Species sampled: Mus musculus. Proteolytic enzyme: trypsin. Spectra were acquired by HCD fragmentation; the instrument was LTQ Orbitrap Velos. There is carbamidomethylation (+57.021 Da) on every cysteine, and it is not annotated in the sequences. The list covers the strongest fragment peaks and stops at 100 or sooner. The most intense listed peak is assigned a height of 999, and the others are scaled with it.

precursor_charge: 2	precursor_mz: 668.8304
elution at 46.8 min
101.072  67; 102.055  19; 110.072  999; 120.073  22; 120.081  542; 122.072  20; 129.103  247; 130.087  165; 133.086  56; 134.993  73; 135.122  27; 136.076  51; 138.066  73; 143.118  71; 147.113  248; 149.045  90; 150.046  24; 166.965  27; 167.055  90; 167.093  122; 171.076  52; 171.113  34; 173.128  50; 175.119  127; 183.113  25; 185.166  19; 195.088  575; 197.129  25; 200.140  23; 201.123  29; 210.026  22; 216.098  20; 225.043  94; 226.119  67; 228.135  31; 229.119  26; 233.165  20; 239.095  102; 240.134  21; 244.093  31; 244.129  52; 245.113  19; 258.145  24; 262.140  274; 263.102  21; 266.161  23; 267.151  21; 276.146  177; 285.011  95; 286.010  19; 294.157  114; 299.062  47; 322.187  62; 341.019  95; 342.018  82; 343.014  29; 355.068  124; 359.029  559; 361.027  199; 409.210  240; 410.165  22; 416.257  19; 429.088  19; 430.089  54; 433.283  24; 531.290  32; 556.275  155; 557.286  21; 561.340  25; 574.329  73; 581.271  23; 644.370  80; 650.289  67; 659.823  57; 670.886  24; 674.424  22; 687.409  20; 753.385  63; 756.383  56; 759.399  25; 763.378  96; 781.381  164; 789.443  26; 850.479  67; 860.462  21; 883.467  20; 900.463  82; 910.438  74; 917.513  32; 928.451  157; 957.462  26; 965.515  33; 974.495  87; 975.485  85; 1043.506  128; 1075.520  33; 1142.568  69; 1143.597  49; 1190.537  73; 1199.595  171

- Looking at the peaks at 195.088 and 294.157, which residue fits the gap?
  The residue matching the gap of 99.069 is valine (V), residue mass 99.068.

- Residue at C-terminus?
  Lysine [K].

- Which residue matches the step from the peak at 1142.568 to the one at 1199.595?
  A residue mass of 57.021, that of glycine (G), matches the observed gap of 57.027.

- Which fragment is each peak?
  147.113 = y1, 262.140 = y2, 409.210 = y3, 556.275 = y4, 756.383 = y6, 1043.506 = y9, 1142.568 = y10, 1199.595 = y11, 195.088 = b2, 294.157 = b3, 581.271 = b6, 781.381 = b8, 928.451 = b9, 1075.520 = b10, 1190.537 = b11, 129.103 = y1-H2O, 130.087 = y1-NH3, 244.129 = y2-H2O, 245.113 = y2-NH3, 276.146 = b3-H2O, 650.289 = b7-H2O, 763.378 = b8-H2O, 910.438 = b9-H2O, 167.093 = a2, 266.161 = a3, 753.385 = a8, 900.463 = a9, 659.823 = precursor-H2O 2+, 173.128 = int. SL-CO, 183.113 = int. SL-H2O, 201.123 = int. SL, 240.134 = int. VGT-H2O, 258.145 = int. VGT, 263.102 = int. FD, 102.055 = imm. E, 110.072 = imm. H, 120.081 = imm. F

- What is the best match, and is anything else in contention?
  HGVGTESLFFDK (0.99)

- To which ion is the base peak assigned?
  Ion imm. H is the peak at m/z 110.072: the immonium ion of histidine.

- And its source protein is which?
  Paired amphipathic helix protein Sin3a (Sin3a, Q60520), residues 459 to 470.

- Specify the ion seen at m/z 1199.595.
  That peak, m/z 1199.595, is y11: the last 11 residues (GVGTESLFFDK), charge 1+.

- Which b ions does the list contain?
  b2, b3, b6, b8, b9, b10 and b11.